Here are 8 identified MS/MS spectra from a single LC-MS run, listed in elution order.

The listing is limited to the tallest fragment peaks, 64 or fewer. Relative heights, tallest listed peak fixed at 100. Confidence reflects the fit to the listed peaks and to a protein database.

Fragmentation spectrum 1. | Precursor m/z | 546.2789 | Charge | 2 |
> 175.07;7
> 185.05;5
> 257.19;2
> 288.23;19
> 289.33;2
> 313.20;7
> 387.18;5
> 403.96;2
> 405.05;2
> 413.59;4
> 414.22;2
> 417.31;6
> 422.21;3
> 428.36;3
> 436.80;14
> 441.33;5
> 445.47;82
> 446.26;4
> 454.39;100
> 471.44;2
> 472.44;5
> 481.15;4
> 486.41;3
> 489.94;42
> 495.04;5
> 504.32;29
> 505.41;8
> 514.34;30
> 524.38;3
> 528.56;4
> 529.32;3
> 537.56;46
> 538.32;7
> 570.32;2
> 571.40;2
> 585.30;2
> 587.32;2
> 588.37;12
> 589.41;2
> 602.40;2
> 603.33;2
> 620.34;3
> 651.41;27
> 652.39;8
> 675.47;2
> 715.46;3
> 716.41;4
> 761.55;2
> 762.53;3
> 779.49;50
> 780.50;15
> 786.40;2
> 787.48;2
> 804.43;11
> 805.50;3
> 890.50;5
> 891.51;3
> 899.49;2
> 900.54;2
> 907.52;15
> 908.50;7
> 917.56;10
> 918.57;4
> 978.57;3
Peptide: LAQQM[+15.9949]SEIR, high
Modifications: oxidation on M5
Molecular formula: C44H78N14O16S
Error: -0.8 ppm
Intensity explained: 80%
Neutral mass: 1090.543 Da
Annotation:
175.07 y_1
288.23 y_2
313.20 b_3
417.31 y_3
441.33 b_4
445.47 y_7-H2O++
454.39 y_7++
486.41 y_4-H2O
489.94 y_8++
504.32 y_4
505.41 y_4 13C
537.56 precursor-H2O++
570.32 b_5-H2O
571.40 b_5-NH3
588.37 b_5
589.41 b_5 13C
651.41 y_5
652.39 y_5 13C
675.47 b_6
779.49 y_6
780.50 y_6 13C
786.40 b_7-H2O
787.48 b_7-NH3
804.43 b_7
805.50 b_7 13C
890.50 y_7-NH3
891.51 y_7-NH3 13C
899.49 b_8-H2O
907.52 y_7
908.50 y_7 13C
917.56 b_8
918.57 b_8 13C
978.57 y_8

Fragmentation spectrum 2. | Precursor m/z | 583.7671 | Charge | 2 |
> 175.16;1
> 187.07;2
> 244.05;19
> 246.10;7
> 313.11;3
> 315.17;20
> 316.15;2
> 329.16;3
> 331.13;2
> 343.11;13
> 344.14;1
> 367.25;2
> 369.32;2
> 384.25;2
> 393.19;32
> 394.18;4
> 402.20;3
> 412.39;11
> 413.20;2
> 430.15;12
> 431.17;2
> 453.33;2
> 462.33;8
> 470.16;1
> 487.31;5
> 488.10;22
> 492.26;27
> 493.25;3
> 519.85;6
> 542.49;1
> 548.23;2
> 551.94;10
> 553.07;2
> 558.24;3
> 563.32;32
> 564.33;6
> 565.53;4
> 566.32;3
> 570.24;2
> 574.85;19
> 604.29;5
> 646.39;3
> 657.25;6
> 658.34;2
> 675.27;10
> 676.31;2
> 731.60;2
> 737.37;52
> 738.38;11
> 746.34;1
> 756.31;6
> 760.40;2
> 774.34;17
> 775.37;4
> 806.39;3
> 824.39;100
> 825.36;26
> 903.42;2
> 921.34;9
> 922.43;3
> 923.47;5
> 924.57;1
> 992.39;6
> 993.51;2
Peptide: AGDVSC[+71.0371]AVM[+15.9949]AR, high
Modifications: propionamide on C6 and oxidation on M9
Molecular formula: C45H79N15O17S2
Error: -2.0 ppm
Intensity explained: 84%
Neutral mass: 1165.520 Da
Annotation:
244.05 b_3
246.10 y_2
315.17 a_4
343.11 b_4
393.19 y_3
394.18 y_3 13C
402.20 a_5
430.15 b_5
431.17 b_5 13C
462.33 y_8++
492.26 y_4
493.25 y_4 13C
519.85 y_9++
548.23 y_10++
563.32 y_5
564.33 y_5 13C
574.85 precursor-H2O++
604.29 b_6
657.25 b_7-H2O
658.34 b_7-H2O 13C
675.27 b_7
676.31 b_7 13C
737.37 y_6
738.38 y_6 13C
756.31 b_8-H2O
774.34 b_8
775.37 b_8 13C
806.39 y_7-H2O
824.39 y_7
825.36 y_7 13C
903.42 b_9-H2O
921.34 b_9
922.43 b_9 13C
923.47 y_8
924.57 y_8 13C
992.39 b_10
993.51 b_10 13C

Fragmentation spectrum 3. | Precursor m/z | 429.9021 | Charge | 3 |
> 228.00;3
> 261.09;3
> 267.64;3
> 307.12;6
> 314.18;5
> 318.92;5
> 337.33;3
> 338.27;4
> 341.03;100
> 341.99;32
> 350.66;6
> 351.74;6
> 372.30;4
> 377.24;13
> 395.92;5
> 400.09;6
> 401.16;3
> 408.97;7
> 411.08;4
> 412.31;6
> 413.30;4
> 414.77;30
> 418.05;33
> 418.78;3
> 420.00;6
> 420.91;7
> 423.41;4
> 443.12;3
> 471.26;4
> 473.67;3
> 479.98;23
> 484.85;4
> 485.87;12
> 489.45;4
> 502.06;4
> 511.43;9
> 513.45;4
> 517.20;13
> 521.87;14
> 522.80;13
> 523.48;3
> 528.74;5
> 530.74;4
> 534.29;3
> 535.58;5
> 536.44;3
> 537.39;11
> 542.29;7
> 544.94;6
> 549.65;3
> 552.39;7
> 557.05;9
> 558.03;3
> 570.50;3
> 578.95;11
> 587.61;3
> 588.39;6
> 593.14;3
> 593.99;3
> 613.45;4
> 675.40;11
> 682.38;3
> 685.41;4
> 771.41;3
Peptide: INANEASAVASLK, high
Modifications: none
Molecular formula: C54H94N16O20
Error: +1.1 ppm
Intensity explained: 21%
Neutral mass: 1286.684 Da
Annotation:
228.00 b_2
377.24 b_8-H2O++
418.05 y_4
517.20 y_5
521.87 y_11-H2O++
542.29 b_5
578.95 y_12-H2O++
588.39 y_6
675.40 y_7
771.41 b_8

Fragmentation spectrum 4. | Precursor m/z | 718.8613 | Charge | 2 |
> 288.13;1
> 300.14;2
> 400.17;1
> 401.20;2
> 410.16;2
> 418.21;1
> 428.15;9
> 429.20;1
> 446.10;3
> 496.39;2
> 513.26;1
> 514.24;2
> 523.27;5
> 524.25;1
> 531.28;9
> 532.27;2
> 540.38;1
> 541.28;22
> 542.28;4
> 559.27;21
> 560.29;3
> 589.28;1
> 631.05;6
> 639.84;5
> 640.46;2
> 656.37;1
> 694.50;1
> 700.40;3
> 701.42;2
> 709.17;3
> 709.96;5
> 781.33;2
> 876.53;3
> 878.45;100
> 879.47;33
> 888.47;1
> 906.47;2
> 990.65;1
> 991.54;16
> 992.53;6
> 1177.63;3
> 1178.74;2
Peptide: SATWLPSYGAEVR, high
Modifications: none
Molecular formula: C65H97N17O20
Error: -1.1 ppm
Intensity explained: 83%
Neutral mass: 1435.708 Da
Annotation:
428.15 b_4-H2O
429.20 b_4-H2O 13C
446.10 b_4
496.39 y_9++
531.28 y_5
532.27 y_5 13C
541.28 b_5-H2O
559.27 b_5
560.29 b_5 13C
639.84 y_11++
656.37 b_6
709.96 precursor-H2O++
878.45 y_8
879.47 y_8 13C
888.47 b_8-H2O
906.47 b_8
991.54 y_9
992.53 y_9 13C
1177.63 y_10
1178.74 y_10 13C

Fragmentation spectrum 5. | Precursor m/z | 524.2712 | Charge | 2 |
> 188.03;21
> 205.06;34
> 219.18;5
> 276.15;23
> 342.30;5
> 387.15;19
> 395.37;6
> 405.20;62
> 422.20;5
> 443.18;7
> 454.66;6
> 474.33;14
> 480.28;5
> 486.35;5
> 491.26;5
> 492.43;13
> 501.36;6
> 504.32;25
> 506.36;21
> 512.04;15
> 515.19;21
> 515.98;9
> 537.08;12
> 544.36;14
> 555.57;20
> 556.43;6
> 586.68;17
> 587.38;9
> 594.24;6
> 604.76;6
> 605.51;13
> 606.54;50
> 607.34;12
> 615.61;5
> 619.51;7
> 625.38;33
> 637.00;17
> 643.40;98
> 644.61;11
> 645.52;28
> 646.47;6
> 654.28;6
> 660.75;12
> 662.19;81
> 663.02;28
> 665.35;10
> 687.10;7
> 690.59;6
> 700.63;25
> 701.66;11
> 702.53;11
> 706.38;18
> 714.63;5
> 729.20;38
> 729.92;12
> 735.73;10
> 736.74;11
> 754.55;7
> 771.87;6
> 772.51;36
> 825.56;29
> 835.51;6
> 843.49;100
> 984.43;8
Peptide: IVETTVEAW, high
Modifications: none
Molecular formula: C48H74N10O16
Error: -0.6 ppm
Intensity explained: 44%
Neutral mass: 1046.528 Da
Annotation:
205.06 y_1
276.15 y_2
342.30 b_3
405.20 y_3
443.18 b_4
486.35 y_4-H2O
504.32 y_4
515.19 precursor-H2O++
544.36 b_5
625.38 b_6-H2O
643.40 b_6
706.38 y_6
754.55 b_7-H2O
772.51 b_7
825.56 b_8-H2O
835.51 y_7
843.49 b_8

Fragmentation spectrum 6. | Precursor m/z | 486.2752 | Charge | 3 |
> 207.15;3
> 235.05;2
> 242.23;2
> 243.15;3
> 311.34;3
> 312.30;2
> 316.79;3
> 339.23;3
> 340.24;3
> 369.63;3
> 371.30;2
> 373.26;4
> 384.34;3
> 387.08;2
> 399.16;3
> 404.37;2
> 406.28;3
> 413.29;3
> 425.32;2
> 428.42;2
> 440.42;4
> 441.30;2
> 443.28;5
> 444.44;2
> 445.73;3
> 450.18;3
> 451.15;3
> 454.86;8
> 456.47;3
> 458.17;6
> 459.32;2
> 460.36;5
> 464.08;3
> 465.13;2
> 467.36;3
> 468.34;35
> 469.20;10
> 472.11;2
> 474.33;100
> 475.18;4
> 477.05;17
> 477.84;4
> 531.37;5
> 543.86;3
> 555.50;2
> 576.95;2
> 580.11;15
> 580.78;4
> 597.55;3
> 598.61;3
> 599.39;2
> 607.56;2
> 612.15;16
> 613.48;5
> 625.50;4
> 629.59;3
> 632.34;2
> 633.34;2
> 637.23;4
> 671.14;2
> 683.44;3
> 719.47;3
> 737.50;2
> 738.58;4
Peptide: QLAQIALSTADLGR, fairly high
Modifications: none
Molecular formula: C62H109N19O21
Error: -0.5 ppm
Intensity explained: 9%
Neutral mass: 1455.804 Da
Annotation:
242.23 b_2
454.86 b_9-H2O++
460.36 y_4
531.37 y_5
625.50 b_6
632.34 y_6
719.47 y_7
738.58 b_7

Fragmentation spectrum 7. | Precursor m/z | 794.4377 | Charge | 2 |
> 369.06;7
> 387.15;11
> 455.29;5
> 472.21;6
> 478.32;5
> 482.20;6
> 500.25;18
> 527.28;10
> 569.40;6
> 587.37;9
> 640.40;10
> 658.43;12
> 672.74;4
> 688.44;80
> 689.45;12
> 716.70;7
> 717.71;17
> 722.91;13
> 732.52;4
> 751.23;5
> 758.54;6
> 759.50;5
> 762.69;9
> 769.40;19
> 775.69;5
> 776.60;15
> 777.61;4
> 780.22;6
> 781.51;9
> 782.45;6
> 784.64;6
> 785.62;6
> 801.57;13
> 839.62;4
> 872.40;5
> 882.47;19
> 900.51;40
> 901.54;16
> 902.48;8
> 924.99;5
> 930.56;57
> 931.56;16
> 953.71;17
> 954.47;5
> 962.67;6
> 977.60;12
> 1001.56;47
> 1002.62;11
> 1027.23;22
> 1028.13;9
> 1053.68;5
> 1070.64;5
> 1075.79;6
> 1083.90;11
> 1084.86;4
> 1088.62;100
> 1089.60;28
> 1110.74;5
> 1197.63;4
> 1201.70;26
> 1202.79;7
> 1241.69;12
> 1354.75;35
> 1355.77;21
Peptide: SGLEISAEIPLMISK, high
Modifications: none
Molecular formula: C70H122N16O23S
Error: +1.2 ppm
Intensity explained: 72%
Neutral mass: 1586.861 Da
Annotation:
369.06 b_4-H2O
387.15 b_4
472.21 a_5
478.32 y_4
482.20 b_5-H2O
500.25 b_5
569.40 b_6-H2O
587.37 b_6
640.40 b_7-H2O
658.43 b_7
688.44 y_6
689.45 y_6 13C
769.40 b_8-H2O
801.57 y_7
872.40 a_9
882.47 b_9-H2O
900.51 b_9
901.54 b_9 13C
930.56 y_8
931.56 y_8 13C
1001.56 y_9
1002.62 y_9 13C
1070.64 y_10-H2O
1088.62 y_10
1089.60 y_10 13C
1110.74 b_11
1201.70 y_11
1202.79 y_11 13C
1241.69 b_12
1354.75 b_13
1355.77 b_13 13C

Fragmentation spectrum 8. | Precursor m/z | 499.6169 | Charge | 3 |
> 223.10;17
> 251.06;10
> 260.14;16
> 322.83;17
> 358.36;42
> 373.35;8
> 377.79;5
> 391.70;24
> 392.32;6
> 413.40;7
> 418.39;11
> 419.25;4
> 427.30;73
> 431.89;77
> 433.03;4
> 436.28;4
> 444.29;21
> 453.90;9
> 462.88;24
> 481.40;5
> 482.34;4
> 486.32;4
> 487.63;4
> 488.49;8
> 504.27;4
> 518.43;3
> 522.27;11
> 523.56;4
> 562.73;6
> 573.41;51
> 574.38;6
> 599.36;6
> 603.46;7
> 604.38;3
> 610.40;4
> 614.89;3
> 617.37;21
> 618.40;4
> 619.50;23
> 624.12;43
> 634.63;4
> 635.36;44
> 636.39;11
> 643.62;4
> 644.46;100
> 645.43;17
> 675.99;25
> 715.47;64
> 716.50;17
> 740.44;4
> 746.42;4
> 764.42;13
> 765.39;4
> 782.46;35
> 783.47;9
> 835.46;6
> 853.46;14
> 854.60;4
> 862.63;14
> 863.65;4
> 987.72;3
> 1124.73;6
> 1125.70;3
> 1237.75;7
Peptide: SYSLALFAAEALLK, high
Modifications: none
Molecular formula: C71H113N15O20
Error: +0.2 ppm
Intensity explained: 92%
Neutral mass: 1495.829 Da
Annotation:
223.10 a_2
251.06 b_2
260.14 y_2
322.83 y_6++
358.36 y_7++
373.35 y_3
391.70 b_7++
418.39 b_8-H2O++
427.30 b_8++
431.89 y_8++
444.29 y_4
453.90 b_9-H2O++
462.88 b_9++
488.49 y_9++
504.27 b_5-H2O
518.43 b_10-H2O++
522.27 b_5
562.73 b_11++
573.41 y_5
574.38 y_5 13C
610.40 b_12-H2O++
614.89 y_12-H2O++
617.37 b_6-H2O
618.40 b_6-H2O 13C
619.50 b_12++
624.12 y_12++
635.36 b_6
636.39 b_6 13C
644.46 y_6
645.43 y_6 13C
675.99 b_13++
715.47 y_7
716.50 y_7 13C
764.42 b_7-H2O
765.39 b_7-H2O 13C
782.46 b_7
783.47 b_7 13C
835.46 b_8-H2O
853.46 b_8
854.60 b_8 13C
862.63 y_8
863.65 y_8 13C
1124.73 b_11
1125.70 b_11 13C
1237.75 b_12

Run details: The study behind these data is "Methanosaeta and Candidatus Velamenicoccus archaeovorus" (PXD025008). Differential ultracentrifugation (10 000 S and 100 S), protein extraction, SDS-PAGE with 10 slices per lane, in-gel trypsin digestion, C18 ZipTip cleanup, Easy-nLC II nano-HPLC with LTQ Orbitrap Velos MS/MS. Sample conditions: run type: fraction series; organism: Methanosaeta and Candidatus Velamenicoccus archaeovorus (enrichment culture); material: cells; medium: methanogenic medium with limonene as carbon source; extract: 10 000 S pellet (10kS cells); fraction: gel slice 10. Proteolytic enzyme: trypsin. Precursors were fragmented using CID; instrument: LTQ Orbitrap Velos. Low-resolution MS/MS; allow 0.5 m/z on fragment masses.